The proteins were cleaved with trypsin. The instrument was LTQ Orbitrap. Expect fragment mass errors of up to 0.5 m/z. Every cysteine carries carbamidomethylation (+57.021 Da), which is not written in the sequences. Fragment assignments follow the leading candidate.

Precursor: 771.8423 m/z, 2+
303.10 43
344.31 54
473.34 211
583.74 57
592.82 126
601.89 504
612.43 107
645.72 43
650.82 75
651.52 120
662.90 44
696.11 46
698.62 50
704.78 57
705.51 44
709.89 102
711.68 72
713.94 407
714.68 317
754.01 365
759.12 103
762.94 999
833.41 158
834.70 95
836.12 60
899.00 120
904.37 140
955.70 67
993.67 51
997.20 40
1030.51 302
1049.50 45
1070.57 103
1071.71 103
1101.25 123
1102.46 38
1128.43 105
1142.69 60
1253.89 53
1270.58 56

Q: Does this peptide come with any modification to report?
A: Yes, modified as follows: phosphorylation on S6.

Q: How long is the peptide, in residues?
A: The peptide is 16 residues long.

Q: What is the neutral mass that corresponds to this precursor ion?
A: Neutral mass: 1541.670 Da; formula: (m/z − 1.00728) × 2.

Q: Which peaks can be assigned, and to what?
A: 303.10 y3, 473.34 y5, 833.41 y9, 904.37 y10, 1128.43 y12, 650.82 y14++, 344.31 b3, 1070.57 b11, 1030.51 y12-H3PO4, 601.89 y14-H3PO4++, 612.43 b7-H3PO4, 1142.69 b13-H3PO4, 1270.58 b15-H3PO4, 762.94 prec-H2O++

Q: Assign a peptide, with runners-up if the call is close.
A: LETAGS(+79.97)AGTSDGLGAR
Match confidence: 0.98